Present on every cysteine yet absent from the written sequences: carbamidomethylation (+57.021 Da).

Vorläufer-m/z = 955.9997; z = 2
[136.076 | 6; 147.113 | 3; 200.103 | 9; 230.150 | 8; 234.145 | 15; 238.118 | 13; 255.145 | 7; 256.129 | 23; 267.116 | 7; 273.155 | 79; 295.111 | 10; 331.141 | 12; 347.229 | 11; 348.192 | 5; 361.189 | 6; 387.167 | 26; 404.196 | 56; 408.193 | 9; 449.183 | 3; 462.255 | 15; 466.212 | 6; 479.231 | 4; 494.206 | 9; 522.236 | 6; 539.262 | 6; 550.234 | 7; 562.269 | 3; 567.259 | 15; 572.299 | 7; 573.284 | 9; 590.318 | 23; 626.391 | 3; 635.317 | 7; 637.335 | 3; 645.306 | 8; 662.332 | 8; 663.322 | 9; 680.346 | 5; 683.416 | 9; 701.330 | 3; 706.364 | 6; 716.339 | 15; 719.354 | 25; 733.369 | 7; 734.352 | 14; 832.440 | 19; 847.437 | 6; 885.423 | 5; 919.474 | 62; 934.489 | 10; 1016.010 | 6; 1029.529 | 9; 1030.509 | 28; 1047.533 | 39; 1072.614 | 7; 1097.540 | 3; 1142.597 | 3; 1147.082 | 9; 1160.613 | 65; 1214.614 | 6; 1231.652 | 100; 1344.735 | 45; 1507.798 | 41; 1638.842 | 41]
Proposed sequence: (+43.01)-TKMYLALQSLEQDLSK
Confidence in the match: likely, 65%
Next best: TK(+43.01)MYLALQSLEQDLSK [unlikely, 35%]
Localization is not certain.
Organism: Homo sapiens
Labelled peaks (top candidate):
- 136.076: imm. Y
- 147.113: y1
- 234.145: y2
- 255.145: b2-H2O
- 256.129: b2-NH3
- 267.116: int. MY-CO
- 273.155: b2
- 295.111: int. MY
- 347.229: y3
- 348.192: int. YLA
- 387.167: b3-NH3
- 404.196: b3
- 408.193: int. MYL
- 462.255: y4
- 479.231: int. MYLA
- 539.262: a4
- 550.234: b4-NH3
- 567.259: b4
- 572.299: y5-H2O
- 573.284: y5-NH3
- 590.318: y5
- 662.332: b5-H2O
- 663.322: b5-NH3
- 680.346: b5
- 719.354: y6
- 733.369: b6-H2O
- 734.352: b6-NH3
- 832.440: y7
- 847.437: b7-NH3
- 919.474: y8
- 1029.529: y9-H2O
- 1030.509: y9-NH3
- 1047.533: y9
- 1142.597: y10-H2O
- 1160.613: y10
- 1231.652: y11
- 1344.735: y12
- 1507.798: y13
- 1638.842: y14

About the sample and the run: The sample originates from Homo sapiens. Conditions of this sample: strain: LoVo. Proteolysis was carried out with trypsin. Fragmentation | HCD.